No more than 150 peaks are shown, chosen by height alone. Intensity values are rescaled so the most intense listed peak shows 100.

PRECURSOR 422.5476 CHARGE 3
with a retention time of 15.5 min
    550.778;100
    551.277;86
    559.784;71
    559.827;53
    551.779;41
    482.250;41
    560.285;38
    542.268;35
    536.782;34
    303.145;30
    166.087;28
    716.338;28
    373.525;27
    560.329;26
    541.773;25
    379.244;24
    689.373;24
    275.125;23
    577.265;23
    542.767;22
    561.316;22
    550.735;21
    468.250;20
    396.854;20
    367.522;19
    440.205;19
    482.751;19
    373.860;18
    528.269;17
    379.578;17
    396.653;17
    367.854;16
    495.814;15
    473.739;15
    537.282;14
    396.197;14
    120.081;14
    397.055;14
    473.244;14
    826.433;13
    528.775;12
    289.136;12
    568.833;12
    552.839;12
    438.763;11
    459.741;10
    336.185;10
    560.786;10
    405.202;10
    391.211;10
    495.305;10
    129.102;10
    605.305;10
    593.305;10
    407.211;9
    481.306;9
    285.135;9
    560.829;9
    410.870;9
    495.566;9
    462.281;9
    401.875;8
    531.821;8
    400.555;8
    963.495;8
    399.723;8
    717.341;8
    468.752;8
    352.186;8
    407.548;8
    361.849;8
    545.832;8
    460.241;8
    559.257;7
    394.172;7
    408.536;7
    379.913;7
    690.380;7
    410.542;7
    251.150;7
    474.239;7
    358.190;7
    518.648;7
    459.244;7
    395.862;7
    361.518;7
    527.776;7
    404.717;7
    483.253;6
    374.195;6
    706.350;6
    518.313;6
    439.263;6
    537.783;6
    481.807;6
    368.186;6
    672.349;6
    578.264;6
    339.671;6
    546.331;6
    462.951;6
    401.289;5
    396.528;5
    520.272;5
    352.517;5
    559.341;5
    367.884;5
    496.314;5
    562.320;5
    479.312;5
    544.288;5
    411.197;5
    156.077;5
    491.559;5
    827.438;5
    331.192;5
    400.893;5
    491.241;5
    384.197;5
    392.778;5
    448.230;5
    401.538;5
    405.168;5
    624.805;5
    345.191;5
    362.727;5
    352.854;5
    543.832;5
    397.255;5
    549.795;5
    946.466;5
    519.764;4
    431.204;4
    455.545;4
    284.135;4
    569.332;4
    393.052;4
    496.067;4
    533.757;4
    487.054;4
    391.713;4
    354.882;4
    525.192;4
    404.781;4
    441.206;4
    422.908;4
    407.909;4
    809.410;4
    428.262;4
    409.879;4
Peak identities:
  120.08 immonium F
  166.09 y1
  285.14 y2-H2O
  289.14 y4²⁺
  303.15 y2
  336.19 b5-H2O²⁺
  345.19 b5²⁺
  404.72 b6-H2O²⁺
  405.20 b6-NH3²⁺
  431.20 b3-NH3
  440.21 y3
  441.21 y3 M+1
  448.23 b3
  473.24 b7-H2O²⁺
  473.74 b7-NH3²⁺
  474.24 b7-NH3²⁺ M+1
  482.25 b7²⁺
  482.75 b7²⁺ M+1
  483.25 b7²⁺ M+2
  491.24 y7²⁺
  541.77 b8-H2O²⁺
  542.27 b8-NH3²⁺
  542.77 b8-NH3²⁺ M+1
  544.29 b4-NH3
  550.78 b8²⁺
  551.28 b8²⁺ M+1
  551.78 b8²⁺ M+2
  559.26 y4-H2O
  561.32 b4
  562.32 b4 M+1
  577.27 y4
  578.26 y4 M+1
  672.35 b5-NH3
  689.37 b5
  690.38 b5 M+1
  809.41 b6-NH3
  826.43 b6
  827.44 b6 M+1
  946.47 b7-NH3
  963.50 b7
First choice: QRYLQHHHF (secure)
Modifications: none
Calculated mass: 1264.6214 Da
Precursor mass error: -0.3 ppm
Matched intensity: 39%
Cleavages seen: 7 of 8
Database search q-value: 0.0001
Protein's organism: Homo sapiens

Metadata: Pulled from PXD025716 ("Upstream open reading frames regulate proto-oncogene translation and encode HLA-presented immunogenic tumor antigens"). Sampled organism(s): Homo sapiens. The sample: material: CD34-enriched hematopoietic progenitor cells from mobilized blood; clinical group: benign (no hematological malignancy); extract: HLA class I peptides (W6/32 immunoaffinity); method: nano-LC-MS/MS, Orbitrap Fusion Lumos, CID, positive. Take into account that no protease digestion was applied to these peptides. Fragmentation type: CID.